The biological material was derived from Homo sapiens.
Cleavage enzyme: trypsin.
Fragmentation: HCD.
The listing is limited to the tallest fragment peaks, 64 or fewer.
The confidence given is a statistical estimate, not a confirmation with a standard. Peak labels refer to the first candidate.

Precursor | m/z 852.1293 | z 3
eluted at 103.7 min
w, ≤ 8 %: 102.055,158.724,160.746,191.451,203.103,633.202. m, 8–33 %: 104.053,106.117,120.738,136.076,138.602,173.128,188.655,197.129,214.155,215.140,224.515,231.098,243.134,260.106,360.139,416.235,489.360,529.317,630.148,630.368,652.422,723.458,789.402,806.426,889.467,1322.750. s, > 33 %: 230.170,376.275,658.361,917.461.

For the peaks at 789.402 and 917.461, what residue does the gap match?
Observed difference: 128.059. Matching residue: glutamine (Q). Residue mass: 128.059.

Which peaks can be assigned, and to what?
mz,ion
102.055,imm E
104.053,imm M
136.076,imm Y
197.129,internal LT-H2O
203.103,internal TE-CO
215.140,internal LT
230.170,cleaved tag
231.098,internal TE
243.134,internal LE
260.106,internal MQ
360.139,internal TEE
376.275,y1
416.235,b2
489.360,y2
529.317,b3
630.368,a4
652.422,y3
658.361,b4
723.458,y4
789.402,b5
889.467,a6
917.461,b6

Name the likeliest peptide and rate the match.
[TMT6plex]-ADLEMQIESLTEELAYLK[TMT6plex]
Confidence: 0.99
Not ruled out: none

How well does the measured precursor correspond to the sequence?
Calculated m/z: 852.1291; error: +0.3 ppm.

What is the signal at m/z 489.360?
m/z 489.360 is labelled y2, which refers to the last 2 residues (LK), charge 1+.

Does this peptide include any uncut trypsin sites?
None.